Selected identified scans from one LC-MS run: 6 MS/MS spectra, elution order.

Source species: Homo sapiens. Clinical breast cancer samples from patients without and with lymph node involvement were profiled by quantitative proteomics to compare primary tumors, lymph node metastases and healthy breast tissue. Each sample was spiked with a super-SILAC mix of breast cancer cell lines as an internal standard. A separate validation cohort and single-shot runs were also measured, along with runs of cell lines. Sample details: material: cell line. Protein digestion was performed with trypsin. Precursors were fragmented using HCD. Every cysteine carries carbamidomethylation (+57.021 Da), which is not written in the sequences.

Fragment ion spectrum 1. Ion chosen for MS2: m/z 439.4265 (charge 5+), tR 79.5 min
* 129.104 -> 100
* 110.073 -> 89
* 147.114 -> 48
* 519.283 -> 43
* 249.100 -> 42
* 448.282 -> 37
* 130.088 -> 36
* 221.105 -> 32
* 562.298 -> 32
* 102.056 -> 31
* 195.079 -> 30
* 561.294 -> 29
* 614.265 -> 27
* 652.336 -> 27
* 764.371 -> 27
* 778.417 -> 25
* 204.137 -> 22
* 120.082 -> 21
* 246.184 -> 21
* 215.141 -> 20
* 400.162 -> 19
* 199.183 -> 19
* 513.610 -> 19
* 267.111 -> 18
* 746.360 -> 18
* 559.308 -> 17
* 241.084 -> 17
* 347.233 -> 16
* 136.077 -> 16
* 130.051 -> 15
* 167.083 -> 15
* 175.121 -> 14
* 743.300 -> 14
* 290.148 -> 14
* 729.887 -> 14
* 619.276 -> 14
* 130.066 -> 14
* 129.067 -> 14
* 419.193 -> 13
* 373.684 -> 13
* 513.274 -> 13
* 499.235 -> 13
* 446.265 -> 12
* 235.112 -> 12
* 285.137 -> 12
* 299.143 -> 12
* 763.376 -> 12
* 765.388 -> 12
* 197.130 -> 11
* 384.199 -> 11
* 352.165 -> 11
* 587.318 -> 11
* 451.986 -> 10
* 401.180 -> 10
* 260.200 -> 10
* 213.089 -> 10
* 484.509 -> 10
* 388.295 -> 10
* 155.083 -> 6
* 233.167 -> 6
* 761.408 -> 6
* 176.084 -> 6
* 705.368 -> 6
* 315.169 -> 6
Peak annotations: 102.06 -> a1 | 110.07 -> imm. H | 120.08 -> imm. F | 129.10 -> y1-18 | 130.09 -> y1-17 | 147.11 -> y1 | 241.08 -> b2-18 | 260.20 -> y2 | 388.30 -> y3 | 519.28 -> y13^3+ | 587.32 -> y9^2+ | 729.89 -> y12^2+ | 761.41 -> y6 | 778.42 -> y13^2+
Peptide: EELEHPGVEHFKEEDKLK
Reliability: highly likely
Precursor mass error: +9.6 ppm; Residues the ladder does not order: E1-H5, G7-E9, H10-K12, E13-D15

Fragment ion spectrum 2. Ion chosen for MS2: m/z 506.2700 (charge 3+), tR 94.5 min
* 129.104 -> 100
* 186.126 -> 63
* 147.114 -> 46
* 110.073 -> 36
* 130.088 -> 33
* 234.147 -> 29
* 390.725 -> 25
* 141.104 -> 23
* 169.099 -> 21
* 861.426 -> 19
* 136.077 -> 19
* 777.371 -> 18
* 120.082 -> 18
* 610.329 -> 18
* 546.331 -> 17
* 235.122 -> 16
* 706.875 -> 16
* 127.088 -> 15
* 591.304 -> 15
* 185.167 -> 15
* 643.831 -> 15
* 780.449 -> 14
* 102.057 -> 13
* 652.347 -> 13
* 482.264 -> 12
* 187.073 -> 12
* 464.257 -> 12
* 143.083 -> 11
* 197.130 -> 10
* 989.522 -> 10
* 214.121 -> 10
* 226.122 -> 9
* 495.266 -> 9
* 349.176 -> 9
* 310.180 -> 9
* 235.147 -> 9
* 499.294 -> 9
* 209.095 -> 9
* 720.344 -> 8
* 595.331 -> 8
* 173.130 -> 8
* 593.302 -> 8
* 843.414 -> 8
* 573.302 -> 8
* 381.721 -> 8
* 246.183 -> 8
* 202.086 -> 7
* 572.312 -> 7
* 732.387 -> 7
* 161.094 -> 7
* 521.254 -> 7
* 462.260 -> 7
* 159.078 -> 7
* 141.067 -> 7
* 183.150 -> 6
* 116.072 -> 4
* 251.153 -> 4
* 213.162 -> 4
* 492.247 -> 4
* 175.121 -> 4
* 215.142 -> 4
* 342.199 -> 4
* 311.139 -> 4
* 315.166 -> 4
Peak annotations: 102.06 -> imm. E | 129.10 -> y1-18 | 130.09 -> y1-17 | 147.11 -> y1 | 186.13 -> a2 | 214.12 -> b2 | 246.18 -> y2 | 311.14 -> b3-17 | 495.27 -> y8^2+ | 595.33 -> y10^2+ | 643.83 -> y11-17^2+ | 652.35 -> y11^2+ | 732.39 -> y6 | 843.41 -> y7-18 | 861.43 -> y7 | 989.52 -> y8
Peptide: NVNSLKEDEELVK
Reliability: almost certain
Precursor mass error: +6.7 ppm; Residues the ladder does not order: N1-V2, S4-L5, D8-L11

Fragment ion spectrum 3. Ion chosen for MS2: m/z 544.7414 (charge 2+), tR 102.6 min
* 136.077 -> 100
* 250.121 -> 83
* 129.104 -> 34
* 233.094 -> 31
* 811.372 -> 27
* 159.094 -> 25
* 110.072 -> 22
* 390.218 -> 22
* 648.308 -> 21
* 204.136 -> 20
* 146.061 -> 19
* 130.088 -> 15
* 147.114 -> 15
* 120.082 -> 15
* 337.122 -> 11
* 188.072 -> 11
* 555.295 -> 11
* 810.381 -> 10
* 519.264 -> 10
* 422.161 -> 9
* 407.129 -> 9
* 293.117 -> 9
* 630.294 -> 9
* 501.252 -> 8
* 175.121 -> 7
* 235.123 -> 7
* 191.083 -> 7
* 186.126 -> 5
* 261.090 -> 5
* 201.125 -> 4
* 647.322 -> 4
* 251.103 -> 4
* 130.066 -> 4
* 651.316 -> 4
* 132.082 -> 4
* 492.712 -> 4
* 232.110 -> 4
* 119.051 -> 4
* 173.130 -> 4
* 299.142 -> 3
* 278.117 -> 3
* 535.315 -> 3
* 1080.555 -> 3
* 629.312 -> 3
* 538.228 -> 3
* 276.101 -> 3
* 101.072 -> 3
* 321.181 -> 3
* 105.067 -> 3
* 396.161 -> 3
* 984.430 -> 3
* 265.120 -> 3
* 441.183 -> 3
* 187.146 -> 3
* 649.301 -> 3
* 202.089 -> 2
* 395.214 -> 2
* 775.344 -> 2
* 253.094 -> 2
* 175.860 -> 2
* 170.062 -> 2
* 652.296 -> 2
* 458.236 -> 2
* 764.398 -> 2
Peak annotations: 129.10 -> y1-18 | 130.09 -> y1-17 | 136.08 -> imm. Y | 147.11 -> y1 | 159.09 -> imm. W | 186.13 -> y2-18 | 204.14 -> y2 | 250.12 -> a2 | 261.09 -> b2-17 | 265.12 -> int(YE-28) | 278.12 -> b2 | 293.12 -> int(YE) | 390.22 -> y3 | 422.16 -> int(YEQ[Deamidated]) | 441.18 -> b3 | 501.25 -> y4-18 | 519.26 -> y4 | 630.29 -> y5-18 | 648.31 -> y5 | 811.37 -> y6
Peptide: NYYEQ[Deamidated]WGK
Reliability: almost certain
Precursor mass error: +6.6 ppm; Residues the ladder does not order: N1-Y2

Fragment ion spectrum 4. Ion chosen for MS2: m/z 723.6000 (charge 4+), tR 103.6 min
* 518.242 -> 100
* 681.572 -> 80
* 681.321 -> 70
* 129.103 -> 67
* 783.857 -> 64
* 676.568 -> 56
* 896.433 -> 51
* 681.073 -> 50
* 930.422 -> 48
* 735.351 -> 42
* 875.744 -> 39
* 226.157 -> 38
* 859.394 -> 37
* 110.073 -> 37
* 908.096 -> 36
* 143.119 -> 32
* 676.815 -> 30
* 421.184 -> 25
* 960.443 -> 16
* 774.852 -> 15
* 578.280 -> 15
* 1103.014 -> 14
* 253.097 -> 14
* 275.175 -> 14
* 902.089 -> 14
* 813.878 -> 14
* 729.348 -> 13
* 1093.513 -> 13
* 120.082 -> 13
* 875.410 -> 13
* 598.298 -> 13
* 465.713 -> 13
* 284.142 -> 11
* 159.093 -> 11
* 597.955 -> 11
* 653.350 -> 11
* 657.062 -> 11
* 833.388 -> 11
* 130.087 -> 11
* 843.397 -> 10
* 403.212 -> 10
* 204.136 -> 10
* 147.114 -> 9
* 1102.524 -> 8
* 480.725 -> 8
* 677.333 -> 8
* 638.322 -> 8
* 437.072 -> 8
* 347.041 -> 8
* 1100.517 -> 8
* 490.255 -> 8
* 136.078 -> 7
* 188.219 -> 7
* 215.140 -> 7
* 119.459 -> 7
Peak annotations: 110.07 -> imm. H | 129.10 -> y1-18 | 130.09 -> y1-17 | 143.12 -> a2 | 147.11 -> y1 | 159.09 -> imm. W | 204.14 -> y2 | 275.18 -> y3 | 403.21 -> int(PPAH) | 421.18 -> int(PAHD) | 480.73 -> y10^2+ | 518.24 -> int(PPAHD) | 578.28 -> y6 | 597.96 -> y17^3+ | 681.07 -> y25^4+ | 681.32 -> y25^4+ 13C | 681.57 -> y25^4+ 13C2 | 735.35 -> y20^3+ | 774.85 -> y15-18^2+ | 783.86 -> y15^2+ | 859.39 -> y9 | 875.41 -> y24^3+ | 875.74 -> y24^3+ 13C | 896.43 -> y17^2+ | 960.44 -> y10 | 1093.51 -> y20-18^2+ | 1100.52 -> b10 | 1102.52 -> y20^2+
Peptide: GLPPAHDPWEPKPDWAHTGSHSSEAGK
Reliability: highly likely
Precursor mass error: +9.9 ppm; Residues the ladder does not order: G1-L2, P4-D7, P8-E10, P11-K12, P13-H17, G19-H21, S22-E24

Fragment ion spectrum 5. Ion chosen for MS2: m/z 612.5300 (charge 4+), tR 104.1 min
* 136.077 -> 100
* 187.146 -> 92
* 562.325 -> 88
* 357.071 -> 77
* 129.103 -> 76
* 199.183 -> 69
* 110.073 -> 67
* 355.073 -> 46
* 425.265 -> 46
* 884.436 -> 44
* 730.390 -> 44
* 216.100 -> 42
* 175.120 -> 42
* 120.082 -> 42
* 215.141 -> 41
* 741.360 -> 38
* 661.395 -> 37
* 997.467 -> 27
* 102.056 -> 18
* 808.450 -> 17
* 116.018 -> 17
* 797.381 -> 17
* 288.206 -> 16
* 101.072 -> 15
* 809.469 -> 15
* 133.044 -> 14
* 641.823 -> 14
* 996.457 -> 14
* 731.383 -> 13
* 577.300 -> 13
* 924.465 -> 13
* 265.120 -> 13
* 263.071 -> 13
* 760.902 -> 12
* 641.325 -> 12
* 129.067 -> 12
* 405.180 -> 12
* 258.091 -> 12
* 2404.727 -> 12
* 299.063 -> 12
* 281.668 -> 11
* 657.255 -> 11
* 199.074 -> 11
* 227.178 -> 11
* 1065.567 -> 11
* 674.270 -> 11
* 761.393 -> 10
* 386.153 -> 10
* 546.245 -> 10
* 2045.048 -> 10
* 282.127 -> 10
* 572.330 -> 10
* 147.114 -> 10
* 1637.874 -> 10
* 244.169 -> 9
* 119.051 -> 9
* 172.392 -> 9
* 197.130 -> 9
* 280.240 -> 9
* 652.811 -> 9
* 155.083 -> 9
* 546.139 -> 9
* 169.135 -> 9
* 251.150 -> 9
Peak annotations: 101.07 -> imm. Q | 102.06 -> imm. E | 110.07 -> imm. H | 120.08 -> imm. F | 133.04 -> a1 | 136.08 -> imm. Y | 175.12 -> y1 | 281.67 -> y4^2+ | 288.21 -> y2 | 386.15 -> int(PCQ) | 405.18 -> int(EQF) | 425.27 -> y3 | 562.33 -> y4 | 641.33 -> y10^2+ | 641.82 -> y10^2+ 13C | 657.26 -> b5-17 | 661.40 -> y5 | 741.36 -> y12^2+ | 797.38 -> y13-17^2+ | 1065.57 -> y8
Peptide: CKPCQYEAESEEQFVHHIR
Reliability: almost certain
Precursor mass error: +4.7 ppm; Residues the ladder does not order: C1-E7, A8-E9, S10-E11, E12-F14

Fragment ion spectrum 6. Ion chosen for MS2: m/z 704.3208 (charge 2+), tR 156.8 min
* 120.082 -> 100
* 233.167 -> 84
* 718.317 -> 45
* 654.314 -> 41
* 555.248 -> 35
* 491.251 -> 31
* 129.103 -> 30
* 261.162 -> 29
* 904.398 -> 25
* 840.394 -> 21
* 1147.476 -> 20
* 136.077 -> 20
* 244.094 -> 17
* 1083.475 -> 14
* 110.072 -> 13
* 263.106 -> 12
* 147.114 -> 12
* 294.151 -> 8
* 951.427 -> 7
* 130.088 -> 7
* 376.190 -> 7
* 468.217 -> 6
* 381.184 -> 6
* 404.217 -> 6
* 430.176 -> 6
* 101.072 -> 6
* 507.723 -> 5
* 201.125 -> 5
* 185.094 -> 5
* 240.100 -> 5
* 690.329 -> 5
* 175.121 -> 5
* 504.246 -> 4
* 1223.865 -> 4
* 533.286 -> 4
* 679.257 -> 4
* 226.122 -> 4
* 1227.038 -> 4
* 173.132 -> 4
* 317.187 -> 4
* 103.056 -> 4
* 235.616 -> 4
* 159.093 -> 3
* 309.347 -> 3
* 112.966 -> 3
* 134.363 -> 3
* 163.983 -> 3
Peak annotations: 101.07 -> imm. Q | 120.08 -> imm. F | 129.10 -> y1-18 | 130.09 -> y1-17 | 136.08 -> imm. Y | 147.11 -> y1 | 159.09 -> imm. W | 233.17 -> a2 | 244.09 -> int(DQ) | 261.16 -> b2 | 263.11 -> int(FD) | 294.15 -> y2 | 317.19 -> y3-64 | 376.19 -> b3 | 381.18 -> y3 | 404.22 -> y4-64 | 430.18 -> int(DQW) | 468.22 -> y4 | 491.25 -> y5-64 | 504.25 -> b4 | 507.72 -> y8-18^2+ | 555.25 -> y5 | 654.31 -> y6-64 | 690.33 -> b5 | 718.32 -> y6 | 840.39 -> y7-64 | 904.40 -> y7 | 1147.48 -> y9
Peptide: LFDQWYSSSM[Oxidation]K
Reliability: almost certain
Precursor mass error: +6.7 ppm; Residues the ladder does not order: L1-F2